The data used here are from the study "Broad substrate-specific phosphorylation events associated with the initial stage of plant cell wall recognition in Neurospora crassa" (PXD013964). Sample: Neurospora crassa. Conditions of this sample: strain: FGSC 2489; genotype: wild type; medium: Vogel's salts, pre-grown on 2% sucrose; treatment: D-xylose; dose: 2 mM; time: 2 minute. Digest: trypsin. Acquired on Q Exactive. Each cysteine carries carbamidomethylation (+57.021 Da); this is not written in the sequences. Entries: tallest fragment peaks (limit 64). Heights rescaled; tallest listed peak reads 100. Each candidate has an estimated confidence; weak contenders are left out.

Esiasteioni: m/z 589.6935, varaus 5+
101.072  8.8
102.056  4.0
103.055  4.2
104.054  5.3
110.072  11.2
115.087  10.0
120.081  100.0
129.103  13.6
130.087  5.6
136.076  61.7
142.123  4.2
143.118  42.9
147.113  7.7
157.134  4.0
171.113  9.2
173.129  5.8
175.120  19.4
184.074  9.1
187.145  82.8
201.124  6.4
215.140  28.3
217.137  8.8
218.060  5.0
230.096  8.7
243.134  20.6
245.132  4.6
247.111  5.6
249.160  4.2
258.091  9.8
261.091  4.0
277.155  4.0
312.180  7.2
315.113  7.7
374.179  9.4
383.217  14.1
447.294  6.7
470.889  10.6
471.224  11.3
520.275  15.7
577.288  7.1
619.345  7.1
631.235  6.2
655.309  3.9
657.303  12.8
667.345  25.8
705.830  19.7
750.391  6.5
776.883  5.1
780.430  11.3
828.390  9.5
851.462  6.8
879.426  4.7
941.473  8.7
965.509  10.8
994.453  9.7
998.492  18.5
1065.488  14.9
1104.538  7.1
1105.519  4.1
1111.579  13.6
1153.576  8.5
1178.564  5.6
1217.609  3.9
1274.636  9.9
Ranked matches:
* GIANLREEDIYLFPCGMNAIFHAHR | 0.99
PTMs: only the fixed ones
Calculated mass: 2943.4272 Da
Explained intensity: 60%
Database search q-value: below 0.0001
Source protein: Cystathionine gamma-synthase (met-7, P38675)
Residues: 284-308
Residues whose order the peaks leave open: G1-I2, A3-D9, L12-F13, G16-M17
Ion assignments:
m/z 120.081: imm(F)
m/z 136.076: imm(Y)
m/z 143.118: a(2)
m/z 667.345: y(5)
m/z 705.830: y(12)++
m/z 175.120: y(1)
m/z 998.492: b(9)
m/z 520.275: y(4)
m/z 383.217: y(3)
m/z 1111.579: b(10)
m/z 657.303: y(11)++
m/z 471.224: y(12)+++ isotope
m/z 780.430: y(6)
m/z 110.072: imm(H)
m/z 965.509: y(8)
m/z 470.889: y(12)+++
m/z 1274.636: b(11)
m/z 258.091: int. PC
m/z 171.113: b(2)
m/z 230.096: int. PC-CO
m/z 1153.576: y(10)
m/z 315.113: int. PCG
m/z 312.180: y(2)
m/z 577.288: y(10)++
m/z 851.462: y(7)
m/z 631.235: int. PCGMNA
m/z 104.054: imm(M)
m/z 218.060: int. CG
m/z 249.160: int. IY-CO
m/z 102.056: imm(E)
m/z 277.155: int. IY